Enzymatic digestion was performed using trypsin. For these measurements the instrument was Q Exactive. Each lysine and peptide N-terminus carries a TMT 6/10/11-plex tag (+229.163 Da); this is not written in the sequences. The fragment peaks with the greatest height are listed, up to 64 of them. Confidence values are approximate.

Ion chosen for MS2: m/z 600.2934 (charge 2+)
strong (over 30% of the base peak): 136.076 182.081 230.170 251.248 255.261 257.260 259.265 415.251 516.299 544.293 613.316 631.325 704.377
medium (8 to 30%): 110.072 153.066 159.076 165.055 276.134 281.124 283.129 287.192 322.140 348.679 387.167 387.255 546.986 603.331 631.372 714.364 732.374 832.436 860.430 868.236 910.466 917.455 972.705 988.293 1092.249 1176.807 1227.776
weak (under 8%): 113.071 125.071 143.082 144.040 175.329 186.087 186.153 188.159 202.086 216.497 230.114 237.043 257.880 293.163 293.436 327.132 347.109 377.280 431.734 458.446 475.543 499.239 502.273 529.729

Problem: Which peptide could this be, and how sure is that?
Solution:
1) GQESTQGTY - 99%

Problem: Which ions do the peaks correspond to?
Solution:
y_1: 182.081
y_2: 283.129
b_1: 287.192
b_2: 415.251
b_3: 544.293
b_4: 631.325
b_5: 732.374
b_6: 860.430
b_7: 917.455
y_3-H2O: 322.140
b_4-H2O: 613.316
b_5-H2O: 714.364
a_2: 387.255
a_3: 516.299
a_4: 603.331
a_5: 704.377
a_6: 832.436
int GT: 159.076
int QG: 186.087
int TQ: 230.114
immonium Y: 136.076
intact tag: 230.170